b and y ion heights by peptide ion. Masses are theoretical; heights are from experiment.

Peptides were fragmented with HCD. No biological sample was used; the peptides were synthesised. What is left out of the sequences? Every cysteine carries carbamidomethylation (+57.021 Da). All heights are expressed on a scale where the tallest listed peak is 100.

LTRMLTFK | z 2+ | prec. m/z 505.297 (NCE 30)
147.1128	100	y1
215.1390	5	b2
294.1812	54	y2
308.1860	1	b5(2+)
358.7098	5	b6(2+)
371.2401	12	b3
395.2289	17	y3
398.2309	3	y6(2+)
432.2440	2	b7(2+)
448.7548	10	y7(2+)
502.2806	10	b4
508.3130	3	y4
615.3647	32	b5
639.3535	6	y5
716.4124	74	b6
795.4545	5	y6
863.4808	62	b7
896.5023	7	y7

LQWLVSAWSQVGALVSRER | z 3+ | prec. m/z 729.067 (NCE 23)
242.1499	41	b2
428.2292	12	b3
541.3133	9	b4
601.3360	3	y11(2+)
640.3817	6	b5
694.3757	9	y12(2+)
727.4138	2	b6
729.8942	24	y13(2+)
773.4102	43	y14(2+)
798.4509	1	b7
822.9445	34	y15(2+)
879.4865	27	y16(2+)
972.5261	100	y17(2+)

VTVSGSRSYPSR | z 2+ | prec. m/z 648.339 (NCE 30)
175.1190	100	y1
201.1234	60	b2
359.2037	45	y3
522.2671	14	y4
548.2807	19	y10(2+)
598.8046	28	y11(2+)
609.2991	35	y5
687.3784	18	b7
774.4105	9	b8
937.4738	47	b9
1121.5586	53	b11

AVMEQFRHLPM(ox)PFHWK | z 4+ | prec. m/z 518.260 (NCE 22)
171.1128	10	b2
302.1533	1	b3
333.1921	1	y2
452.8899	1	b11(3+)
470.2510	1	y3
479.7338	3	y7(2+)
547.2820	2	y12(3+)
590.2962	7	y13(3+)
633.9764	100	y14(3+)
666.9991	6	y15(3+)
678.8312	1	b11(2+)
714.3722	3	y5
756.3901	1	y11(2+)
958.4604	1	y7

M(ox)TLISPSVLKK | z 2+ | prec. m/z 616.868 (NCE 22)
147.1128	8	y1
249.0903	60	b2
275.2078	9	y2
362.1744	46	b3
388.2918	6	y3
475.2585	32	b4
492.8262	8	y9(2+)
671.4450	32	y6
758.4771	100	y7
845.4437	3	b8
871.5612	89	y8
958.5278	9	b9
984.6452	47	y9
1085.6929	7	y10
1086.6228	7	b10